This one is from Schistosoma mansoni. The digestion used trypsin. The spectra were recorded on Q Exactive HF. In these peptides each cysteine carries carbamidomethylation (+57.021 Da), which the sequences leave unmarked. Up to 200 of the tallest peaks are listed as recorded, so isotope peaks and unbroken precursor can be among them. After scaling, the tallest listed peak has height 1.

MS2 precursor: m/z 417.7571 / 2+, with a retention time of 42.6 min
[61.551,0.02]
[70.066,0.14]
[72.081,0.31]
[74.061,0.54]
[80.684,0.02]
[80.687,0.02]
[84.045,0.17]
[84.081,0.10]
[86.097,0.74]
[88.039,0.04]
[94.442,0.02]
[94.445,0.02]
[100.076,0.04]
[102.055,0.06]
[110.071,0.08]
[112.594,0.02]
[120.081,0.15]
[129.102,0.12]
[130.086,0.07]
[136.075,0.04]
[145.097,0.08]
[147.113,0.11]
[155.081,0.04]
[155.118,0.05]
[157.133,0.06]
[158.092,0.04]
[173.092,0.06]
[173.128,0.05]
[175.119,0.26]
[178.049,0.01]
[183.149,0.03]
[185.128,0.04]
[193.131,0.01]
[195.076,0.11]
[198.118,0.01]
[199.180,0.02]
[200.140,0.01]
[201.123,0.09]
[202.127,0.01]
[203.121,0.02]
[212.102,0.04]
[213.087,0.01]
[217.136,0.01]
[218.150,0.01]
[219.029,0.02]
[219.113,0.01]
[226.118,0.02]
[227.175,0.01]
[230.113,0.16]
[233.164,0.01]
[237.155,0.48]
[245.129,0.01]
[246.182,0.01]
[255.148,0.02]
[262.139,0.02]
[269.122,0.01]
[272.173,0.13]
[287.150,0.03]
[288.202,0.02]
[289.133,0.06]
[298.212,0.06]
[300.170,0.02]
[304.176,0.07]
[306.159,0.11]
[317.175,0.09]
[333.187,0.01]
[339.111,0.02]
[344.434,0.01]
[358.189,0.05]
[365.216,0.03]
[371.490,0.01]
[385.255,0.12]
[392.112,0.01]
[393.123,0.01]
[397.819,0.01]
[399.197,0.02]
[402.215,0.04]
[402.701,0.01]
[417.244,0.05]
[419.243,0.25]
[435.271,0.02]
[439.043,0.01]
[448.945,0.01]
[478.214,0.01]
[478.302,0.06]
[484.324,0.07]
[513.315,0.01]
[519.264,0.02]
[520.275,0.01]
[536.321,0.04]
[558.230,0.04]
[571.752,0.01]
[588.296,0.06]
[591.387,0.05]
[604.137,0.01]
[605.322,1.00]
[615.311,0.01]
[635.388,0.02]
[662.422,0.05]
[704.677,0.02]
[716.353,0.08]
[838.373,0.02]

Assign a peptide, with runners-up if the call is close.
{"ATAILFAK": 0.99}

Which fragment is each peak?
74.061 imm(T)
84.081 imm(K-17)
86.097 imm(L/I)
120.081 imm(F)
129.102 y1-18
130.086 y1-17
145.097 a2
147.113 y1
155.081 b2-18
173.092 b2
200.140 y2-18
201.123 y2-17
202.127 y2-17 isotope
218.150 y2
226.118 b3-18
298.212 internal AIL
365.216 y3
478.302 y4
591.387 y5
662.422 y6

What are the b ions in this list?
b2.

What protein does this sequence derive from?
U2 snRNP splicing factor small subunit-like protein (Q15ER8), residues 21 to 28 (other genes whose proteins hold it: 1).

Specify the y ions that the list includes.
y1, y2, y3, y4, y5 and y6.